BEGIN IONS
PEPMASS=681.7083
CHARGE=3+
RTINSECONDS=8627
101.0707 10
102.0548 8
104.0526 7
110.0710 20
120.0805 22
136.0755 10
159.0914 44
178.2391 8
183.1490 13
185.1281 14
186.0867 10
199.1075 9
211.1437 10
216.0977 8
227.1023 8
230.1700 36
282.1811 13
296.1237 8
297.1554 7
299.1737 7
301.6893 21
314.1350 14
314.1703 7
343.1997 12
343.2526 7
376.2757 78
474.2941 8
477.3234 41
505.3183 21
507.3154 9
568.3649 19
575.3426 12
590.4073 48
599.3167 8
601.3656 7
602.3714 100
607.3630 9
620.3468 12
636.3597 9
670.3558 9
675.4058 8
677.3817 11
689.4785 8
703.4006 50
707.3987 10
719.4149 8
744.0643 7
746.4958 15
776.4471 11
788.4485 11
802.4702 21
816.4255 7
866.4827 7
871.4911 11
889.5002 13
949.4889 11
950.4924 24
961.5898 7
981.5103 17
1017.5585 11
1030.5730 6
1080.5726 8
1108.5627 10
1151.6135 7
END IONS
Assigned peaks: y1 = 376.2757 | y2 = 505.3183 | y3 = 602.3714 | y3++ = 301.6893 | y4 = 788.4485 | b2 = 185.1281 | b3 = 314.1703 | b5 = 599.3167 | b6 = 670.3558 | b9-NH3 = 981.5103 | b10-NH3 = 1080.5726 | Q immonium = 101.0707 | E immonium = 102.0548 | W immonium = 159.0914 | intact tag = 230.1700
Peptide: LAEWVAIQSVSAWPEK[+229.1629] - 99%
Formula: C93[13C]4H148N21[15N]O26 | Calculated monoisotopic mass: 2042.1040 Da | Precursor mass error: -0.4 ppm | Share of listed intensity explained: 38% | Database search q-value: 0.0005 | Source protein: Cytosolic non-specific dipeptidase (CNDP2, A0ABI7X4T6) | Location: 22-37 | Species: Felis catus

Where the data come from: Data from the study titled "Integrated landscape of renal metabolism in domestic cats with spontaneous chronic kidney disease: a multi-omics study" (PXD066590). The material is from Felis catus. Sample conditions: material: kidney medulla. Enzymatic digestion was performed using trypsin. Acquisition instrument: Orbitrap Fusion Lumos.